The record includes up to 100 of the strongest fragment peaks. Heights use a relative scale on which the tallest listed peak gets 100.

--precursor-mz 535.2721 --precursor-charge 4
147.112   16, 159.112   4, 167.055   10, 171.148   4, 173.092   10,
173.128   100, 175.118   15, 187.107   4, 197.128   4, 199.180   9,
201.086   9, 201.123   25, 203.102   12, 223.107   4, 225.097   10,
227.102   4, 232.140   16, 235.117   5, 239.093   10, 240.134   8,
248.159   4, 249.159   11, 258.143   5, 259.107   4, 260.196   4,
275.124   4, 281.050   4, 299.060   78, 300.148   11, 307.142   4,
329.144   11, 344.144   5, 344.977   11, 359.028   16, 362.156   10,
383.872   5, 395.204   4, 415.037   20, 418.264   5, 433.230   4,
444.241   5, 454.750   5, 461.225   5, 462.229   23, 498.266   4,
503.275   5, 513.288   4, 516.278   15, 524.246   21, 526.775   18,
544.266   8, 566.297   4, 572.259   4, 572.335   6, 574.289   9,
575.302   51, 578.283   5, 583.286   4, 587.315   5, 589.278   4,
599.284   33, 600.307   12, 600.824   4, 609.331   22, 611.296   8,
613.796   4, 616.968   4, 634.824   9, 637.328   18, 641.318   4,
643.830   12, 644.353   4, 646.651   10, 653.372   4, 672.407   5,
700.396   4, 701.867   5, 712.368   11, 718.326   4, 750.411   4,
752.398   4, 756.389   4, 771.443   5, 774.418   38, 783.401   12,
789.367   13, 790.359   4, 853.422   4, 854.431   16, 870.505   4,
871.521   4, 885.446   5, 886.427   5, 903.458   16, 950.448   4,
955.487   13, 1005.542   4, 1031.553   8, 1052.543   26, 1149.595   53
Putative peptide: SIAEQVSHHPPTAALHTEGR - 99%
Modified residues: none; Elemental formula: C91H144N30O30; Calculated monoisotopic mass: 2137.0665 Da; Precursor error: -3.3 ppm; Share of listed intensity explained: 50%; Cleavages seen: 12 of 19; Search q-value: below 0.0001; Protein: Oxysterol-binding protein (MEDL_33886, A0A8S3SNY9); Protein positions: 483-502; Residues whose order the peaks leave open: S1-I2, A3-H8, T17-E18
Assigned peaks: 175.118 y1+, 232.140 y2+, 462.229 y4+, 599.284 y5+, 300.148 y5++, 712.368 y6+, 783.401 y7+, 854.431 y8+, 955.487 y9+, 1052.543 y10+, 526.775 y10++, 1149.595 y11+, 575.302 y11++, 383.872 y11+++, 643.830 y12++, 646.651 y18+++, 201.123 b2+, 395.204 b11+++, 223.107 y4-NH3++, 566.297 y11-H2O++, 634.824 y12-H2O++, 611.296 b6-NH3+, 583.286 b11-H2O++, 173.128 a2+, 159.112 int. VS-CO, 173.092 int. TA, 187.107 int. VS, 201.086 int. AE, 225.097 int. SH, 235.117 int. HP, 275.124 int. HH, 329.144 int. AEQ, 344.144 int. SHH-H2O, 362.156 int. SHH, 461.225 int. VSHH

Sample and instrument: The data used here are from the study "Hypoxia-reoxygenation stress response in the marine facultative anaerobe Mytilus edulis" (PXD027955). Material from Mytilus edulis was analysed. Digestion of the proteins employed trypsin. Analysis was carried out on Q Exactive.